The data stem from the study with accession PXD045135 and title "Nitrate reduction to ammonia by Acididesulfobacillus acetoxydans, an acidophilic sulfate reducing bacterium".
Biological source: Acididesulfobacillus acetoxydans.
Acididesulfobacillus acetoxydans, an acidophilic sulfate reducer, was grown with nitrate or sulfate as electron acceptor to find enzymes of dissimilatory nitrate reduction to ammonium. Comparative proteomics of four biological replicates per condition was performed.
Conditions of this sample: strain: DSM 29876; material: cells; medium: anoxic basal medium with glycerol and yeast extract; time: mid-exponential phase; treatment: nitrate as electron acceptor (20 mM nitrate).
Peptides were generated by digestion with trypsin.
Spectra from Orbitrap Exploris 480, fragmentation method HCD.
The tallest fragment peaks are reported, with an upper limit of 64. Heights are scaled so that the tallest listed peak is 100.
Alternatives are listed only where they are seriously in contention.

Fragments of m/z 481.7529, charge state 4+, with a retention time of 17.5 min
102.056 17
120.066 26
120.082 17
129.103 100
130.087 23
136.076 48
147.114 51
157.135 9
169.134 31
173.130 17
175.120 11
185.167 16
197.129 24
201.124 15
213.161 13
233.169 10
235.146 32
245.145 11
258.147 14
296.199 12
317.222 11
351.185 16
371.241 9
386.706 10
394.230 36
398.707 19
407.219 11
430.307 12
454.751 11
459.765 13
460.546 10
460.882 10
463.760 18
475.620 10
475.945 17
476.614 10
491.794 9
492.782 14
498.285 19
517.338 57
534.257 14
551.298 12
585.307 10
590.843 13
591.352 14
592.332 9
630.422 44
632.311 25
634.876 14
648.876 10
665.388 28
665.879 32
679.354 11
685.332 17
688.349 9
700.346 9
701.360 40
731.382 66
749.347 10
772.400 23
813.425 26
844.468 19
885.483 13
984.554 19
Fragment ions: 175.120: y1 | 534.257: y4 | 844.468: y7-H2O | 551.298: y9-H2O^2 | 701.360: y12-NH3^2 | 102.056: imm E | 136.076: imm Y
Possible sequences:
1. RGEYEGLKESIKTEER: 45%
2. another sequence or form: 55%